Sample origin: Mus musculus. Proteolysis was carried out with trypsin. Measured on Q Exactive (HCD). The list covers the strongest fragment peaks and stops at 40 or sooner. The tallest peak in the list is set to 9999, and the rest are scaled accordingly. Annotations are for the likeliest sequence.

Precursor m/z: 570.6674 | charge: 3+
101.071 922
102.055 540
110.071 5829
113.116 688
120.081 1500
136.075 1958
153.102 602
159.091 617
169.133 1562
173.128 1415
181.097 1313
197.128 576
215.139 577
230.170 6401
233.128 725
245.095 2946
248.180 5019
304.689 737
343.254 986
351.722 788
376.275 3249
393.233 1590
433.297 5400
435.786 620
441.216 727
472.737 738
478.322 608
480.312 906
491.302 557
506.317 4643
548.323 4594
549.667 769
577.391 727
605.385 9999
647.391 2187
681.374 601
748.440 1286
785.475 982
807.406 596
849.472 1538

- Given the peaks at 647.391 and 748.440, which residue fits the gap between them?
  They sit 101.049 apart, and that matches threonine (T) (residue mass 101.048).

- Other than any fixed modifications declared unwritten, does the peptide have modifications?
  Yes. Modification(s): a TMT 6/10/11-plex tag on the N-terminus, oxidation on M5 and a TMT 6/10/11-plex tag on K11.

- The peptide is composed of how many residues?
  11 residues.

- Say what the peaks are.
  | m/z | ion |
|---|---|
| 376.275 | y1 |
| 433.297 | y2 |
| 548.323 | y3 |
| 647.391 | y4 |
| 748.440 | y5 |
| 393.233 | b1 |
| 506.317 | b2 |
| 605.385 | b3 |
| 849.472 | b5 |
| 785.475 | b5-CH4SO |
| 478.322 | a2 |
| 577.391 | a3 |
| 169.133 | int(VP-CO) |
| 197.128 | int(VP) |
| 215.139 | int(IT) |
| 245.095 | int(PM[+15.9949]) |
| 136.075 | immonium Y |
| 230.170 | intact tag |

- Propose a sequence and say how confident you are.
  #1 [+229.1629]-YIVPM[+15.9949]ITVDGK[+229.1629] (prob. 99%)

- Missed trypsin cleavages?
  None present.

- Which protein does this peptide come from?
  Aldo-keto reductase family 1 member A1 (Akr1a1, Q9JII6), residues 298 to 308.

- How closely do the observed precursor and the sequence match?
  The m/z calculates to 570.6686, so the error is -2.1 ppm.